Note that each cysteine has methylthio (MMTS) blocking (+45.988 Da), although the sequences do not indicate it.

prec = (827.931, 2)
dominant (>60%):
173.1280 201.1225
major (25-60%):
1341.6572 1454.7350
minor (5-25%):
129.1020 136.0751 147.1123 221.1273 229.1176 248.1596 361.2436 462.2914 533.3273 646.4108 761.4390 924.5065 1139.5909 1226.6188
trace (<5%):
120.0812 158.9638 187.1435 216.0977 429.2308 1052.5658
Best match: TVLDSSQYDLATITK (prob. 99%)
Modified residues: none
Formula: C72H119N17O27
Calculated monoisotopic mass: 1653.8461 Da
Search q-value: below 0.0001
Source protein: Mitochondrial distribution and morphology protein 34 (MDM34, P53083)
Protein's organism: Saccharomyces cerevisiae
Measured neutral mass: 1653.847 Da
Order not fixed by the main ion series: T1-V2
Interpreted peaks: 173.1280 (a2), 201.1225 (b2), 1341.6572 (y12), 1454.7350 (y13), 924.5065 (y8), 462.2914 (y4), 248.1596 (y2), 1226.6188 (y11), 646.4108 (y6), 761.4390 (y7), 533.3273 (y5), 1139.5909 (y10), 229.1176 (internal-LD), 136.0751 (immonium Y), 361.2436 (y3), 147.1123 (y1), 129.1020 (y1-H2O), 429.2308 (b4), 1052.5658 (y9), 216.0977 (internal-SQ)

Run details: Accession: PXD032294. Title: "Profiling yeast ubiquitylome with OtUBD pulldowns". Sample: Saccharomyces cerevisiae. Sample details: material: whole cell lysate, affinity pulldown eluate; medium: YPD; time: mid-exponential phase. The proteins underwent trypsin digestion. Mass spectrometer used: Q Exactive.